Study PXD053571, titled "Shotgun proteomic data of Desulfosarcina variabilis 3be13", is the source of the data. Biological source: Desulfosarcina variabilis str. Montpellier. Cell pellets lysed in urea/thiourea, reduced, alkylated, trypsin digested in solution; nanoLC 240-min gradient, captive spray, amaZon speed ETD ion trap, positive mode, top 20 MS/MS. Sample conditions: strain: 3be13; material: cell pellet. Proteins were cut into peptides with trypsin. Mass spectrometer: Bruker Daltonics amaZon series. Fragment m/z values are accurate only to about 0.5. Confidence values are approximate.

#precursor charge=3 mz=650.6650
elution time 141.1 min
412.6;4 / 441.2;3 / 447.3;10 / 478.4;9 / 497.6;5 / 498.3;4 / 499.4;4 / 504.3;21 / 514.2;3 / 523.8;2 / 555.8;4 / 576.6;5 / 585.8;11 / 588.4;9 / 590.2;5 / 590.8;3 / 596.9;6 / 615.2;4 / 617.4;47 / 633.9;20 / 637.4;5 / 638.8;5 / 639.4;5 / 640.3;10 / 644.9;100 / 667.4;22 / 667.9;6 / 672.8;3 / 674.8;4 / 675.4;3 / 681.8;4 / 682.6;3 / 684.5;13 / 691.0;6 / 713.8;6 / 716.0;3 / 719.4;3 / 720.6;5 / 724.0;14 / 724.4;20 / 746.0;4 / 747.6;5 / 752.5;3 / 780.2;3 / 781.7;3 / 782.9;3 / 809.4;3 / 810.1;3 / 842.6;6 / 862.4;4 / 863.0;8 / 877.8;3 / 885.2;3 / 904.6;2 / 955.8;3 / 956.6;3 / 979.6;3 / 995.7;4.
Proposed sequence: SGAVAQGLSAINTYIGDNAK
Confidence: 99%
Chemical formula: C83H136N24O30; Mass error: -6.3 ppm; Matched intensity: 57%; Bonds covered: 7 of 19; Protein: AprA (aprA, A6YCU7); Observed mass: 1948.973 Da
Fragment matches: y4+ 447.3; y5+ +G 504.3; y6+ +I 617.4; y12++ 633.9; b8+ 684.5; b10+ +SA 842.6; b11++ +I 478.4; b13++ +NT 585.8; b15++ +YI 724.0; b14++ or b8-NH3+ 667.4; p-H2O+++ 644.9